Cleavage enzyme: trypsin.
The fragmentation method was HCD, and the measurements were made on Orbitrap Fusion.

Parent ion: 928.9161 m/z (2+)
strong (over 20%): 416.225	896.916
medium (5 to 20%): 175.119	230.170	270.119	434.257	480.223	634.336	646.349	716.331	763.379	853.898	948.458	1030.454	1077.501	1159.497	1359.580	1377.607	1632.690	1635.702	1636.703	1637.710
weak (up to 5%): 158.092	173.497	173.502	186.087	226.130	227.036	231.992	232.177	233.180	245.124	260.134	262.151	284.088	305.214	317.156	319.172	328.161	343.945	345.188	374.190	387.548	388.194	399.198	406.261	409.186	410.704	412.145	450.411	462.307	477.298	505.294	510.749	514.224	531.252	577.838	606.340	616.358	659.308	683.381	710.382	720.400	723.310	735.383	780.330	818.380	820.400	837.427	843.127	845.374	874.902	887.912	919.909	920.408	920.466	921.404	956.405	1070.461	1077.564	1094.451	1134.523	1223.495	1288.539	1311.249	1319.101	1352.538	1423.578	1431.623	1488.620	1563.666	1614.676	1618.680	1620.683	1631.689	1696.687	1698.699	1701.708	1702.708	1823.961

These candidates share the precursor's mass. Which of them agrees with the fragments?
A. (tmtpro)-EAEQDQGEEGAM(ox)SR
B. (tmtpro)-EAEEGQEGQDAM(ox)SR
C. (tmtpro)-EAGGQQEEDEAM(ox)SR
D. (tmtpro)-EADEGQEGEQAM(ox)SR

It is B, (tmtpro)-EAEEGQEGQDAM(ox)SR.

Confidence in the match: very high, 99%
Annotation:
* 158.092 = y1-NH3
* 175.119 = y1
* 245.124 = y2-NH3
* 262.151 = y2
* 305.214 = cleaved tag
* 345.188 = y3-CH4SO
* 406.261 = a1
* 409.186 = y3
* 416.225 = y4-CH4SO
* 434.257 = b1
* 477.298 = a2
* 480.223 = y4
* 505.294 = b2
* 531.252 = y5-CH4SO
* 606.340 = a3
* 634.336 = b3
* 659.308 = y6-CH4SO
* 716.331 = y7-CH4SO
* 723.310 = y6
* 735.383 = a4
* 763.379 = b4
* 780.330 = y7
* 820.400 = b5
* 845.374 = y8-CH4SO
* 896.916 = precursor-CH4SO^2
* 919.909 = precursor-H2O^2
* 920.408 = precursor-NH3^2
* 920.466 = a6
* 948.458 = b6
* 1030.454 = y10-CH4SO
* 1077.501 = b7
* 1094.451 = y10
* 1134.523 = b8
* 1159.497 = y11-CH4SO
* 1223.495 = y11
* 1288.539 = y12-CH4SO
* 1352.538 = y12
* 1359.580 = y13-CH4SO
* 1377.607 = b10
* 1423.578 = y13
* 1431.623 = b11-NH3